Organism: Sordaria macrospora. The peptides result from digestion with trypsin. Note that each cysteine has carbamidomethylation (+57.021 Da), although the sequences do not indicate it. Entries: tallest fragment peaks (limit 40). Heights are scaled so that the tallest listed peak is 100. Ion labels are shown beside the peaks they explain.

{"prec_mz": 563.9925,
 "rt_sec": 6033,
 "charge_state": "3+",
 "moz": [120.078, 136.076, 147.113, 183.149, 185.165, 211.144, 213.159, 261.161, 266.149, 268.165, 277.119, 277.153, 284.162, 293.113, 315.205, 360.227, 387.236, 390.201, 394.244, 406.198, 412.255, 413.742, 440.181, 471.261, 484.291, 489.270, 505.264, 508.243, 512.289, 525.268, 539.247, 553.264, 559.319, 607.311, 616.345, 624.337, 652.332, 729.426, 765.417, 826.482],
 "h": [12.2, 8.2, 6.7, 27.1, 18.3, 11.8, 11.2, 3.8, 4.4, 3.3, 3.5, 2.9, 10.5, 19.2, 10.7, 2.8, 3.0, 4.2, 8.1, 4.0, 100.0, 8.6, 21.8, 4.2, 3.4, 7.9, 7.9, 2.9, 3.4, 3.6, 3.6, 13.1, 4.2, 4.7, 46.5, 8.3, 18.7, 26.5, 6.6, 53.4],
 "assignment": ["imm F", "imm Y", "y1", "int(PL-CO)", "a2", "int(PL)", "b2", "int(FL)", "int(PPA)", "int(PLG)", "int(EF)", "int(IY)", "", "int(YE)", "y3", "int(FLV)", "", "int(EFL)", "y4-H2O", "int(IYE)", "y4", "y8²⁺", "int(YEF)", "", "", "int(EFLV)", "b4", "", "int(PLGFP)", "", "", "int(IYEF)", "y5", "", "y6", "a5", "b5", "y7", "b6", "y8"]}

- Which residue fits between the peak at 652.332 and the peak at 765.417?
  Difference 113.085, in line with leucine or isoleucine (L/I) (residue mass 113.084).

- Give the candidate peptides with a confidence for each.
  #1 VIYEFLVPLGFPPAK | very strong, 99%